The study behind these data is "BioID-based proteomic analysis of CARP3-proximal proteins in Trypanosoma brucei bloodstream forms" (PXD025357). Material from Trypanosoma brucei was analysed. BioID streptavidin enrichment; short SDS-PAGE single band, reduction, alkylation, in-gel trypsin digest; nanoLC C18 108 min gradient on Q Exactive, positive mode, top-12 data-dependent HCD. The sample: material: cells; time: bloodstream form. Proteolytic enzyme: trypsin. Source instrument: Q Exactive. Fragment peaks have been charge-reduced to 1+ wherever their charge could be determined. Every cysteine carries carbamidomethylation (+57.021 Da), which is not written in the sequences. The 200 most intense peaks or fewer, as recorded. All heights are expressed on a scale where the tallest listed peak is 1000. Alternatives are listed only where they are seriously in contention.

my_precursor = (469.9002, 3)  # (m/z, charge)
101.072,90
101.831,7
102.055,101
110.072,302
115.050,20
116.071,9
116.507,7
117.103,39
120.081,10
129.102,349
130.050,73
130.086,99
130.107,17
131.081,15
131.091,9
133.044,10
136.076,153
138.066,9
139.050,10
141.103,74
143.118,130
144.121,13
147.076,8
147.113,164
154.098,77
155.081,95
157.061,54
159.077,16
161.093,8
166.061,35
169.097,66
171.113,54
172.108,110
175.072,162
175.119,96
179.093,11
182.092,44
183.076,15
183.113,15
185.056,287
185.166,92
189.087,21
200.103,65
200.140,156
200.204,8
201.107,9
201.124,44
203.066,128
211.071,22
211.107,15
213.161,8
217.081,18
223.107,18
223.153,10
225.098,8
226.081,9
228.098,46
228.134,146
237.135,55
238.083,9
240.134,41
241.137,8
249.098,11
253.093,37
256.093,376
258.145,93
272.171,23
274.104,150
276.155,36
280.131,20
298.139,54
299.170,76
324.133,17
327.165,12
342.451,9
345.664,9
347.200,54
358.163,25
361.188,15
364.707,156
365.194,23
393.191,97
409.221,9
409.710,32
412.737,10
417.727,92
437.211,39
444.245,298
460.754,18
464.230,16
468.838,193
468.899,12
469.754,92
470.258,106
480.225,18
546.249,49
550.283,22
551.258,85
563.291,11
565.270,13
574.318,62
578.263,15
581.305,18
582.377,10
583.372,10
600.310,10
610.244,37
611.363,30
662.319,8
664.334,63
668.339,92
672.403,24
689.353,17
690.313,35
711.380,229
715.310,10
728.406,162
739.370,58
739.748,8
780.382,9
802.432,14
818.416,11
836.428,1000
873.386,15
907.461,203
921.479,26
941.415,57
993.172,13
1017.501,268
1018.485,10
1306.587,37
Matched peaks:
mz,ion
147.113,y(1) +K
276.155,y(2) +E
444.245,y(4) +PA
581.305,y(5) +H
668.339,y(6) +S
739.370,y(7) +A
836.428,y(8) +P
907.461,y(9) +A
203.066,b(2) +DS
274.104,b(3) +A
129.102,y(1)-H2O
130.086,y(1)-NH3
258.145,y(2)-H2O
563.291,y(5)-H2O
361.188,y(7)-H2O 2+
818.416,y(8)-H2O
409.710,y(8)-H2O 2+
185.056,b(2)-H2O
256.093,b(3)-H2O
175.072,a(2)
464.230,precursor-NH3 3+
131.081,int SA-CO
141.103,int AP-CO
143.118,int AV-CO
159.077,int SA
169.097,int AP
171.113,int AV
172.108,int QA-CO
200.103,int QA
200.140,int VQ-CO
225.098,int SH
228.134,int VQ
240.134,int APA
280.131,int PAE-H2O
298.139,int PAE
299.170,int AVQ
327.165,int APAS
393.191,int PASH
101.072,Q immonium
102.055,E immonium
110.072,H immonium
130.107,y(1)-H2O M+1
131.091,y(1)-NH3 M+1
144.121,int AV-CO M+1
201.107,int QA M+1
241.137,int APA M+1
Top hit: DSAVQAPASHPAEK
Match confidence: confident
Chemical formula: C59H94N18O22; Calculated mass: 1406.6790 Da; Precursor mass error: -0.2 ppm; Bonds covered: 10 of 13; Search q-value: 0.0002; From protein: Ubiquitin carboxyl-terminal hydrolase (Tb04.30O21.180, Q583H3); Protein positions: 91-104; Precursor neutral mass: 1406.679 Da